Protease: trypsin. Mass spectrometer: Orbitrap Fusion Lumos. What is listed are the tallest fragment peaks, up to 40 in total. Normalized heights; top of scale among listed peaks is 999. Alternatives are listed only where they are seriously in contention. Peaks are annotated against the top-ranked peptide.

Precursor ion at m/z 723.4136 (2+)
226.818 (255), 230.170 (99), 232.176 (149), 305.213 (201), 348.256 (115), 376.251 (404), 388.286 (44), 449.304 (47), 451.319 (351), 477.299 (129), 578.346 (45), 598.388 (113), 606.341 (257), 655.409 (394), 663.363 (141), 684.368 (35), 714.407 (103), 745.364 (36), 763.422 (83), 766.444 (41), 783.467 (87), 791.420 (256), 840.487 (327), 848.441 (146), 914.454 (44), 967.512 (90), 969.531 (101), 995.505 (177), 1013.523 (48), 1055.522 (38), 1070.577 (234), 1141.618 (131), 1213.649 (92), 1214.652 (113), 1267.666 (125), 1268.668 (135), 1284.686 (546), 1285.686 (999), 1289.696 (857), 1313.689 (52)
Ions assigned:
* 451.319 = y1 +K(tmtpro)
* 598.388 = y2 +F
* 655.409 = y3 +G
* 783.467 = y4 +Q
* 840.487 = y5 +G
* 969.531 = y6 +E
* 1070.577 = y7 +T
* 376.251 = b1 +(tmtpro)-A
* 477.299 = b2 +T
* 606.341 = b3 +E
* 663.363 = b4 +G
* 791.420 = b5 +Q
* 848.441 = b6 +G
* 995.505 = b7 +F
* 766.444 = y4-17
* 348.256 = a1
* 449.304 = a2
* 578.346 = a3
* 763.422 = a5
* 967.512 = a7
* 714.407 = prec-18^2
* 305.213 = intact tag
Proposed sequence: (tmtpro)-ATEGQGFK(tmtpro) (secure)
Mods: a TMTpro tag on the N-terminus and a TMTpro tag on K8
Molecular formula: C52[13C]14H106N12[15N]4O19
Calculated mass: 1444.8171 Da
Explained intensity: 50%
Bonds covered: 7 of 7
Neutral mass: 1444.813 Da